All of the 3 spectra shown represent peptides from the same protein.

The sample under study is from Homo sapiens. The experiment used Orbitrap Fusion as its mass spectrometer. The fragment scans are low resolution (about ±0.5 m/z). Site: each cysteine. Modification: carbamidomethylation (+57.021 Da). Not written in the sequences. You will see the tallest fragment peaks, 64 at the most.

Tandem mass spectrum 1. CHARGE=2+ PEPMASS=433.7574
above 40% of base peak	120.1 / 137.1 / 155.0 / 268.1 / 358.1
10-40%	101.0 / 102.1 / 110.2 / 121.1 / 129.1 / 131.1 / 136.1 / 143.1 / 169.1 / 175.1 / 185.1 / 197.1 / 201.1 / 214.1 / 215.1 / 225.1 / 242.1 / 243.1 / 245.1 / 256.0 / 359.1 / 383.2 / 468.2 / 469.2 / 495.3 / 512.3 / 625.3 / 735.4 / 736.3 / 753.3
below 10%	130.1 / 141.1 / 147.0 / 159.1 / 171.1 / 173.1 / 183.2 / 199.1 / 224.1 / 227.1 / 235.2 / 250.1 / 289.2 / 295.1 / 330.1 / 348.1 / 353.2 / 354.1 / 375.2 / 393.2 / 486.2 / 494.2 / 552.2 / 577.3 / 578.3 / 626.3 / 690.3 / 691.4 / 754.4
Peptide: IQLEDIK[+8.0142] (0.99)
Matched peaks:
y1-H2O 137.1
y1 155.0
a2 214.1
b2-H2O 224.1
b2-NH3 225.1
b2 242.1
y2-H2O 250.1
y2 268.1
y3 383.2
y4-H2O 494.2
y4 512.3
y5 625.3
y5+i 626.3
y6-H2O 735.4
y6-NH3 736.3
y6 753.3
y6+i 754.4

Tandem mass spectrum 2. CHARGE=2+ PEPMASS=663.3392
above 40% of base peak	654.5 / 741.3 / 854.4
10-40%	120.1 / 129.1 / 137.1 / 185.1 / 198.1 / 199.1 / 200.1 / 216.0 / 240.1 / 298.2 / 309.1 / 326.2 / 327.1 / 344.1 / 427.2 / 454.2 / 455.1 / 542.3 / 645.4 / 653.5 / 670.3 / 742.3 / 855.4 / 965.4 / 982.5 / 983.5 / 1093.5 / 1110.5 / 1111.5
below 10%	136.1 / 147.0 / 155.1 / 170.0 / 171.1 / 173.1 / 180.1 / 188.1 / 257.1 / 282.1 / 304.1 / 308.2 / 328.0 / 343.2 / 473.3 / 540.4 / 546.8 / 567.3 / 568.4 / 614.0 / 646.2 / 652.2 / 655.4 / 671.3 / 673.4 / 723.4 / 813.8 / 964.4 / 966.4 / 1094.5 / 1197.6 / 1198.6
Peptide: QSQQIAQDELR[+10.0083] (0.99)
Matched peaks:
y1 185.1
a2 188.1
b2-H2O 198.1
b2 216.0
y2 298.2
b3-H2O 326.2
b3-NH3 327.1
b3 344.1
y3 427.2
b4-H2O 454.2
b4-NH3 455.1
y4 542.3
b5-H2O 567.3
b5-NH3 568.4
y5-H2O 652.2
p-H2O^2 654.5
y5 670.3
y5+i 671.3
y6-H2O 723.4
y6 741.3
y6+i 742.3
y7 854.4
y7+i 855.4
y8-H2O 964.4
y8-NH3 965.4
y8-NH3+i 966.4
y8 982.5
y8+i 983.5
y9-NH3 1093.5
y9-NH3+i 1094.5
y9 1110.5
y9+i 1111.5
y10 1197.6
y10+i 1198.6

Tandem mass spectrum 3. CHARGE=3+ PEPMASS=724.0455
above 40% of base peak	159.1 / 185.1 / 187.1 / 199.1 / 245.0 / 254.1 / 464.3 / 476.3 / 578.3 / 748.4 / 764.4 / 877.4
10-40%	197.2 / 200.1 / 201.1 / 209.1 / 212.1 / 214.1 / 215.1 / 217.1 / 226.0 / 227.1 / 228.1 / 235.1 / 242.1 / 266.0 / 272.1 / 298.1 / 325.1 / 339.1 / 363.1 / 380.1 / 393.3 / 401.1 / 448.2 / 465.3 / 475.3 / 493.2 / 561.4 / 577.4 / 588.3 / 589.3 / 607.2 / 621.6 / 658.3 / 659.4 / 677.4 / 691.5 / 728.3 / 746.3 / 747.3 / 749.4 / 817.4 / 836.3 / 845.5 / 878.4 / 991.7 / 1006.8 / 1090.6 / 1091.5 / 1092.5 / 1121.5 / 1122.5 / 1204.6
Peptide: QHNILASVGEDEEGINPLVK[+8.0142] (0.99)
Matched peaks:
y2 254.1
b2 266.0
b6^2 339.1
b3-NH3 363.1
b3 380.1
y4 464.3
y4+i 465.3
b4-H2O 475.3
b4 493.2
y10^2 561.4
y5 578.3
b5-H2O 588.3
b5-NH3 589.3
b6 677.4
y6 691.5
b7-H2O 746.3
y7 748.4
y7+i 749.4
b7 764.4
y8 877.4
y8+i 878.4
y10 1121.5
y10+i 1122.5

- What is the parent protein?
  Vacuolar protein sorting-associated protein 11 homolog (VPS11, Q9H270).

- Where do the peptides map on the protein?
  QHNILASVGEDEEGINPLVK (95-114), IQLEDIK (518-524), QSQQIAQDELR (782-792).

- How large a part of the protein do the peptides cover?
  4% coverage, from 38 of 941 residues.